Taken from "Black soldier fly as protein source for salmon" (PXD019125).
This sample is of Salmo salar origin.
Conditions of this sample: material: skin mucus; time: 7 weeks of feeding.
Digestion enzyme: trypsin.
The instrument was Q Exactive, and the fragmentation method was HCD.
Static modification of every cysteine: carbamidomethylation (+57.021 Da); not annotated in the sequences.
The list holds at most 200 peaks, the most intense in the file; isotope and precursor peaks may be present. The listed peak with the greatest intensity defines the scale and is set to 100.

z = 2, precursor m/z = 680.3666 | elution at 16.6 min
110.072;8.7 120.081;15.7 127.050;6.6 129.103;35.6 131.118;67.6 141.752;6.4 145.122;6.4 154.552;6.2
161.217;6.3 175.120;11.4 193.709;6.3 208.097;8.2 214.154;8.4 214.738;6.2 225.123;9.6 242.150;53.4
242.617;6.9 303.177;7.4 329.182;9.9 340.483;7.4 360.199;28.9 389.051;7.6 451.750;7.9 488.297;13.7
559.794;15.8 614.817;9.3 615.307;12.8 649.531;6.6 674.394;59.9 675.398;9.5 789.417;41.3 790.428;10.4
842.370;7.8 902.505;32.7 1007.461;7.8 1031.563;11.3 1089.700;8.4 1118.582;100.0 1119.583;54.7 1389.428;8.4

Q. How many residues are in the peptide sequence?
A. Residue count: 12.

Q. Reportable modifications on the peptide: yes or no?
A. Modifications to report: none.

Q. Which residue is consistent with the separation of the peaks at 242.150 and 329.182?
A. A residue mass of 87.032, that of serine (S), matches the observed gap of 87.032.

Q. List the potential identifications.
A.
#1 LQSEIDSVKGQR [99%]

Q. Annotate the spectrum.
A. y1 at 175.120, a2 at 214.154, b2-NH3 at 225.123, b2 at 242.150, y2 at 303.177, b3 at 329.182, y3 at 360.199, y4 at 488.297, y10²⁺ at 559.794, y11-H2O²⁺ at 614.817, y11-NH3²⁺ at 615.307, y6 at 674.394, y6 13C at 675.398, y7 at 789.417, y8 at 902.505, y10 at 1118.582, y10 13C at 1119.583